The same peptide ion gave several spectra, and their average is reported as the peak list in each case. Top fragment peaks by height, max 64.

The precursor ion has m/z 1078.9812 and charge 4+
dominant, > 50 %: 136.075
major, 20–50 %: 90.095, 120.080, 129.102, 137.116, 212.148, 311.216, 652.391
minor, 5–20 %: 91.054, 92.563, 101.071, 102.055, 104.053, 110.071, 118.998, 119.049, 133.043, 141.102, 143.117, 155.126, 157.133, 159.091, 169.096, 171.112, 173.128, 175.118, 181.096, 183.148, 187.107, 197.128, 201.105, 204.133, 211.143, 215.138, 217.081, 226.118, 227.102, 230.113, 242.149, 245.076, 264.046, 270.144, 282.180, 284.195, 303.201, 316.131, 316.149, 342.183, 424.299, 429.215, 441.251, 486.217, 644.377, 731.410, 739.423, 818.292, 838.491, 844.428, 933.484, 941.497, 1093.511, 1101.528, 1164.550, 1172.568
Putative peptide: VSIDTSSLQYENDDLM[+15.9949]RPDFN[+0.9840]NDDYAIAC[+57.0215]CVSPMIVGK
Estimated probability: 0.20
Could also be: VSIDTSSLQYEN[+0.9840]DDLM[+15.9949]RPDFNNDDYAIAC[+57.0215]CVSPMIVGK (prob. 0.20); VSIDTSSLQYENDDLM[+15.9949]RPDFNN[+0.9840]DDYAIAC[+57.0215]CVSPMIVGK (prob. 0.20)
The fragments leave the site open.
Interpreted peaks under the best match: 136.075 Imm-Y; 120.080 Imm-F; 129.102 y1-H2O; 101.071 Imm-Q; 342.183 int PMI; 644.377 y6; 204.133 y2; 169.096 b2-H2O; 303.201 y3; 187.107 b2; 282.180 b3-H2O; 104.053 Imm-M; 731.410 y7; 429.215 int SPMI; 1164.550 y11; 133.043 Imm-C(cam); 316.131 int SPM; 1093.511 y10; 933.484 y9; 441.251 int PMIV; 316.149 int SID; 102.055 Imm-E

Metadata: The sample was taken from Escherichia coli. Fragmentation: HCD.